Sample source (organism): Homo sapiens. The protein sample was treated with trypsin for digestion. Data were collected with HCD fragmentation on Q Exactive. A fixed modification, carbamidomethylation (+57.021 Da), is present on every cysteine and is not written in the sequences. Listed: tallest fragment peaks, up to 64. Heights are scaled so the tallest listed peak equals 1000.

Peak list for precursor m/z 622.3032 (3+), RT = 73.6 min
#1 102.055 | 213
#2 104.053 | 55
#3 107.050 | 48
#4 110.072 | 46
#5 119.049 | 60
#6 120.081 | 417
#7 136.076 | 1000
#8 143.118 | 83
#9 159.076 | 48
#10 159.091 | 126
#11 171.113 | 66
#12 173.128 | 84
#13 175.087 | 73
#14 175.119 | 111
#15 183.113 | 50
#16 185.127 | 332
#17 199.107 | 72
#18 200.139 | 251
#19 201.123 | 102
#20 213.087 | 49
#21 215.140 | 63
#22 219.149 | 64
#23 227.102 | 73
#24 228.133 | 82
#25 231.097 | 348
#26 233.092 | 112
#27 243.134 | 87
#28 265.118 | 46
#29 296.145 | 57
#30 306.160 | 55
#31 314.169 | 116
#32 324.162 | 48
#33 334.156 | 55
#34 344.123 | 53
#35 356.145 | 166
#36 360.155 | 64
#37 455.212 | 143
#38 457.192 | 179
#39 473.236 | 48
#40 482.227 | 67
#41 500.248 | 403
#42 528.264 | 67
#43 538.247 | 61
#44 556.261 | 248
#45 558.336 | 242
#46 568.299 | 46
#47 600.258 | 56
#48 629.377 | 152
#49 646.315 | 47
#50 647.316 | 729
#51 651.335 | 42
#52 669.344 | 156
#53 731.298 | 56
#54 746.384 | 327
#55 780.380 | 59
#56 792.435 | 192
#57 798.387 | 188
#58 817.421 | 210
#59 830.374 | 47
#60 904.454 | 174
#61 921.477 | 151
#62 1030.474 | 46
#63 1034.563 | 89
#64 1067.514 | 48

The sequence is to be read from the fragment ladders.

The precursor ion at m/z 622.3032 carries charge 3+, so its neutral mass is 1863.888 Da.

y series from the C-terminal end, starting value H2O + H+ (19.018):
y1 185.127: +166.109 = R(+10.01)
y2 314.169: +129.042 = E
y3 500.248: +186.079 = W
y4 647.316: +147.068 = F
y5 746.384: +99.068 = V
y6 817.421: +71.037 = A
y7 904.454: +87.033 = S
y8 1067.514: +163.060 = Y
From the last y ion to the intact peptide (MH+): 797.38 = residues left unassigned

In the b series, reading runs from the N-terminus and begins at a proton (1.007):
b2 199.107: +198.100 = a mass that would fit P + T
b4 457.192: +258.085 = a gap consistent with E + E
b5 556.261: +99.069 = V
b6 669.344: +113.083 = L/I
b7 798.387: +129.043 = E

Putting the steps together: {198.100}{258.085}VLEYSAVFWER(+10). This is not a full sequence. Leu and Ile weigh the same, so both are written L.

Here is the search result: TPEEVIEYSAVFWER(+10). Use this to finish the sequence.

198.100: TP, 198.100 by calculation
258.085: EE, 258.085 by calculation
Peptide mass: 1863.892 Da (calculated).

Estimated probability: 99%
Annotation: immonium E at 102.055; immonium F at 120.081; immonium Y at 136.076; int. SA at 159.076; immonium W at 159.091; a2 at 171.113; y1 at 185.127; b2 at 199.107; int. IE-CO at 215.140; int. PE at 227.102; int. IE at 243.134; int. FW-CO at 306.160; y2 at 314.169; y4++ at 324.162; int. FW at 334.156; int. PEE at 356.145; int. PEEV at 455.212; b4 at 457.192; y3 at 500.248; a5 at 528.264; b5-H2O at 538.247; b5 at 556.261; int. PEEVI at 568.299; y10-H2O++ at 646.315; y4 at 647.316; b6-H2O at 651.335; b6 at 669.344; y5 at 746.384; b7-H2O at 780.380; b7 at 798.387; y6 at 817.421; y7 at 904.454; b9-H2O at 1030.474; y8 at 1067.514